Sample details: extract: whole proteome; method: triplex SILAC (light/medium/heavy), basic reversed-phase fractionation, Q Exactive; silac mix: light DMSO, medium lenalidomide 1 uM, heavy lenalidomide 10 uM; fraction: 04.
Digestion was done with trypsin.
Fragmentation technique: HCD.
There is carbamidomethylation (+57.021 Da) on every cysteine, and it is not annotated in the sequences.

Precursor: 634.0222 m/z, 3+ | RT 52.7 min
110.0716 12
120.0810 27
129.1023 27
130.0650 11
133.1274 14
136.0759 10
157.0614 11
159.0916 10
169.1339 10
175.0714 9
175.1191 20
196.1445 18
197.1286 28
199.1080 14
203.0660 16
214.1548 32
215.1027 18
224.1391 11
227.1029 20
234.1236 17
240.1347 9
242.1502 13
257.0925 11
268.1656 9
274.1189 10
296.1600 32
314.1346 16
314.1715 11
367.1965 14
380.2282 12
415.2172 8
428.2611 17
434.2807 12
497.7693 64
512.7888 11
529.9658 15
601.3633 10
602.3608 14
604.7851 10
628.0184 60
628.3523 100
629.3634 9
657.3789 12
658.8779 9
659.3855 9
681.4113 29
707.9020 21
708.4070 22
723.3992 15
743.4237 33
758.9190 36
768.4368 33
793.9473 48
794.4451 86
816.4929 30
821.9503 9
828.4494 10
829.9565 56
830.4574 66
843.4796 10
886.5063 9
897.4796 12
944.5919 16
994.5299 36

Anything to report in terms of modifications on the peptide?
None to report.

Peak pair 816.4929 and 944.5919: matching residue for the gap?
A gap of 128.0990 fits lysine (K), residue mass 128.0950.

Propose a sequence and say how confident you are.
QLAAAEDEKKTLNSLLR (99%)

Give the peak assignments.
y1 175.1191
a2 214.1548
b2-H2O 224.1391
b2 242.1502
b3-NH3 296.1600
b4-NH3 367.1965
y10++ 601.3633
y5 602.3608
precursor-H2O+++ 628.0184
precursor-NH3+++ 628.3523
y11++ 658.8779
y11++ M+1 659.3855
y12++ 723.3992
y13++ 758.9190
y14++ 794.4451
y7 816.4929
y15++ 829.9565
y15++ M+1 830.4574
y16++ 886.5063
y8 944.5919

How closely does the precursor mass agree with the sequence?
The calculated m/z equals 634.0215; accordingly, the error equals +1.2 ppm.

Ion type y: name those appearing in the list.
y1, y5, y7, y8, y10, y11, y12, y13, y14, y15 and y16.